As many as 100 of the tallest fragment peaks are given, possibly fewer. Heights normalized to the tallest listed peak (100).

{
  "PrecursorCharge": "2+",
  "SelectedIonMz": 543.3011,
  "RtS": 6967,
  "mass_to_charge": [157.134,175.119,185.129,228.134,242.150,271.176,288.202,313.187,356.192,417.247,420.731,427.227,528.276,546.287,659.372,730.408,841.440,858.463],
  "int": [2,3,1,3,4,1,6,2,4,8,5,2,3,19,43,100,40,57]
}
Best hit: [Carbamyl]-ALQALEELR [0.85] / other [0.15]
Modified residues: carbamylation on the N-terminus
Share of listed intensity explained: 100%
Backbone bonds with an ion: 7 of 8
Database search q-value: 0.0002
Protein match: Plectin (PLEC, Q15149)
Protein's organism: Homo sapiens
Precursor neutral mass: 1084.588 Da
Residues whose order the peaks leave open: A1-L2
Peak identities: y6 at 730.408; y7 at 858.463; y5 at 659.372; y7-17 at 841.440; y4 at 546.287; y3 at 417.247; y2 at 288.202; y7-18^2 at 420.731; int LQ at 242.150; b3 at 356.192; y4-18 at 528.276; b2 at 228.134; y1 at 175.119; b4 at 427.227; int LQA at 313.187; int AL-28 at 157.134; int AL at 185.129; y2-17 at 271.176

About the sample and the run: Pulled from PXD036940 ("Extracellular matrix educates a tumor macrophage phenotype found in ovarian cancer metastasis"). The sample originates from Homo sapiens. Recorded for this sample: clinical group: ovarian cancer metastasis; extract: ECM enrichment, urea solubilization, trypsin digest. Proteins were cut into peptides with trypsin. Instrument used: Q Exactive.